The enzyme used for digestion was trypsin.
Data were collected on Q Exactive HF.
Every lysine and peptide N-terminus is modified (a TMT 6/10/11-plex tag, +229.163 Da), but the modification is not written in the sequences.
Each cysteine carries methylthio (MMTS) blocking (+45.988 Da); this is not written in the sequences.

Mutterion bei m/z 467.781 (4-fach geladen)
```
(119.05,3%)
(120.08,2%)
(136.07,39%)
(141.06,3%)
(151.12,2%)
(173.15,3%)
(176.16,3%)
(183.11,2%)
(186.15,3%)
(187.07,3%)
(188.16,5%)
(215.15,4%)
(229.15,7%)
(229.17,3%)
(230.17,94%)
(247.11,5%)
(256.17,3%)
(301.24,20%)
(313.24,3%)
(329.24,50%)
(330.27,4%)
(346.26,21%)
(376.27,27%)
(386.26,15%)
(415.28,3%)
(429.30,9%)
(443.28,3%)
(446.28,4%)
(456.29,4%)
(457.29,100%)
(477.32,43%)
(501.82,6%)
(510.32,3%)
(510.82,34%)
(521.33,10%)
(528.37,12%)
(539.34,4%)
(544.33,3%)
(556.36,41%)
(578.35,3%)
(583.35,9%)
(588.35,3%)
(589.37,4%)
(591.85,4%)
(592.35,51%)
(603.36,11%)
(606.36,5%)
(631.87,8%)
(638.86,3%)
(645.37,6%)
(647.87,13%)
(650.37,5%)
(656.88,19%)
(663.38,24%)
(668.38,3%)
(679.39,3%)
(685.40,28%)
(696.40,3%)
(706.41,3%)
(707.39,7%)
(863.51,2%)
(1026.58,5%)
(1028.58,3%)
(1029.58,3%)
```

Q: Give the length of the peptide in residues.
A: The peptide has 10 residues.

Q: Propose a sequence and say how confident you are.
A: {"VQVEYKGETK": "99%"}

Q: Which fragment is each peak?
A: 136.07 -> imm(Y) | 187.07 -> GE internal | 230.17 -> whole tag | 301.24 -> a1 | 329.24 -> b1 | 376.27 -> y1 | 415.28 -> KG internal | 429.30 -> a2 | 457.29 -> b2 | 477.32 -> y2 | 501.82 -> y5-H2O²⁺ | 510.82 -> y5²⁺ | 521.33 -> YK internal | 528.37 -> a3 | 539.34 -> b3-NH3 | 544.33 -> KGE internal | 556.36 -> b3 | 578.35 -> YKG internal | 583.35 -> y6-H2O²⁺ | 588.35 -> y3-H2O | 592.35 -> y6²⁺ | 603.36 -> b6²⁺ | 606.36 -> y3 | 631.87 -> b7²⁺ | 645.37 -> y4-H2O | 647.87 -> y7-H2O²⁺ | 650.37 -> EYK internal | 656.88 -> y7²⁺ | 663.38 -> y4 | 668.38 -> b4-NH3 | 685.40 -> b4 | 696.40 -> b8²⁺ | 706.41 -> y8²⁺ | 707.39 -> EYKG internal

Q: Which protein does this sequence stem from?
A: Heat shock cognate 71 kDa protein (Hspa8, P63017, Mus musculus), residues 103 to 112; it is shared, with other genes numbering 6.

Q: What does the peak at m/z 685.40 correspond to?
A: m/z 685.40 is labelled b4, which refers to the first 4 residues (VQVE), charge 1+.